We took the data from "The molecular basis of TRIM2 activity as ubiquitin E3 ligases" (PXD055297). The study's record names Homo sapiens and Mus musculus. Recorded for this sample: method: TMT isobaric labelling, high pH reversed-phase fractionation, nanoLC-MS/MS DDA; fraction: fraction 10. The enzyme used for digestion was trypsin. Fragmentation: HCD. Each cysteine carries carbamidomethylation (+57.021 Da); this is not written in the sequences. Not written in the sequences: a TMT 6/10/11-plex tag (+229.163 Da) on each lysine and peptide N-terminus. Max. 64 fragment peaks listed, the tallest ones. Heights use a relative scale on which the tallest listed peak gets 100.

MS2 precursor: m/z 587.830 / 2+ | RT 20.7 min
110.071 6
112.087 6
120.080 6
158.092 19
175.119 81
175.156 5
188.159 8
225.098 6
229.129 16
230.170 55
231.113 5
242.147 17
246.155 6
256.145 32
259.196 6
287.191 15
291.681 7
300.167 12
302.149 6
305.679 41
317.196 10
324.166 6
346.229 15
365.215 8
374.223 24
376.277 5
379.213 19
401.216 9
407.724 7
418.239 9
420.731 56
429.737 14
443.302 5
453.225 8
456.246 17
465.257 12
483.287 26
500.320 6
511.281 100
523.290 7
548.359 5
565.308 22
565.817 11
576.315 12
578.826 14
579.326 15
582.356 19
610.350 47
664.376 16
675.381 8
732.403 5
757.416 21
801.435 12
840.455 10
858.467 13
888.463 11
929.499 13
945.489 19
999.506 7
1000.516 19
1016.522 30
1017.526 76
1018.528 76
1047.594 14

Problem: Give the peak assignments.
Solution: y1 +R = 175.119; y2 +A = 246.155; y3 +A = 317.196; y4 +T = 418.239; y5 +F = 565.308; y6 +V = 664.376; y7 +H = 801.435; y8 +S = 888.463; b1 +G = 287.191; b2 +S = 374.223; b3 +H = 511.281; b4 +V = 610.350; b4(2+) = 305.679; b5 +F = 757.416; b5(2+) = 379.213; b6 +T = 858.467; b6(2+) = 429.737; b7 +A = 929.499; b7(2+) = 465.257; y1-NH3 = 158.092; y2-NH3 = 229.129; y3-NH3 = 300.167; b6-H2O = 840.455; b6-H2O(2+) = 420.731; b7-H2O(2+) = 456.246; a1 = 259.196; a2 = 346.229; a3 = 483.287; a4 = 582.356; precursor-H2O(2+) = 578.826; internal-SH = 225.098; internal-SHV = 324.166; immonium H = 110.071; immonium R-NH3 = 112.087; immonium F = 120.080; intact tag = 230.170; precursor-H2O(2+) isotope = 579.326

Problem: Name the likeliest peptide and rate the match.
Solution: GSHVFTAAR [0.99]

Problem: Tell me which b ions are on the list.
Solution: b1, b2, b3, b4, b5, b6 and b7.

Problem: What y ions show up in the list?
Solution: y1, y2, y3, y4, y5, y6, y7 and y8.

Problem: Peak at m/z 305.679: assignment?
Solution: m/z 305.679 is identified as b4(2+), representing the first 4 residues (GSHV), charge 2+.

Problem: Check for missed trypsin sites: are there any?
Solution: The peptide contains none.